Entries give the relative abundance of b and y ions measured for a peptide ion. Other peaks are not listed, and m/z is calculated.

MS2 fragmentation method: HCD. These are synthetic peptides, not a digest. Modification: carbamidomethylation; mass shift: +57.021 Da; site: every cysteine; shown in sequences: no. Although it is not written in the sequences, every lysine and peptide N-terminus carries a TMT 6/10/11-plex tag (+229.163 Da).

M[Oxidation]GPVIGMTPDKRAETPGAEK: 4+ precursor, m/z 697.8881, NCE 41
365.7185=18 [y5^2] | 376.2757=55 [y1] | 377.2056=10 [b1] | 416.2423=3 [y6^2] | 434.2271=17 [b2] | 505.3183=14 [y2]
515.6436=100 [y10^3] | 576.3555=14 [y3] | 586.3368=19 [y12^3] | 586.6650=9 [b12^3] | 594.3327=12 [y9^2] | 620.0193=8 [y13^3]
630.3483=23 [b4] | 633.3769=27 [y4] | 682.7067=10 [y15^3] | 720.4014=12 [y16^3] | 730.4297=62 [y5] | 743.4323=8 [b5]
772.9617=38 [y10^2] | 785.7751=15 [y18^3] | 800.4538=17 [b6] | 801.4434=11 [b11^2] | 804.7822=21 [y19^3] | 831.4774=23 [y6]
879.0015=26 [y12^2] | 879.4940=23 [b12^2] | 929.5254=12 [y13^2] | 931.4943=5 [b7] | 960.5200=6 [y7] | 995.0456=7 [y14^2]
1023.5563=38 [y15^2] | 1031.5570=10 [y8] | 1032.5420=7 [b8] | 1080.0984=14 [y16^2] | 1129.5947=7 [b9] | 1206.6697=14 [y19^2]
1207.1346=12 [b19^2]

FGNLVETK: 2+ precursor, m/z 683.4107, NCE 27
376.2757=73 [y1] | 377.2386=98 [b1] | 434.2601=32 [b2] | 477.3234=100 [y2] | 548.3030=48 [b3] | 606.3660=83 [y3]
661.3871=78 [b4] | 705.4344=45 [y4] | 760.4555=35 [b5] | 818.5185=14 [y5] | 889.4981=29 [b6] | 932.5614=8 [y6]
989.5829=26 [y7]

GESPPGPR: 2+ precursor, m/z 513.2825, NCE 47
175.1190=20 [y1] | 272.1717=7 [y2] | 287.1917=10 [b1] | 416.2343=33 [b2] | 426.2459=8 [y4] | 503.2663=100 [b3]
523.2987=22 [y5] | 600.3190=5 [b4] | 610.3307=26 [y6] | 754.3933=15 [b6]

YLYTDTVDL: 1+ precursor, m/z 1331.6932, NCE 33
393.2336=79 [b1] | 506.3176=79 [b2] | 669.3809=58 [b3] | 770.4286=25 [b4] | 885.4556=100 [b5] | 986.5032=39 [b6]
1085.5717=20 [b7] | 1200.5986=36 [b8]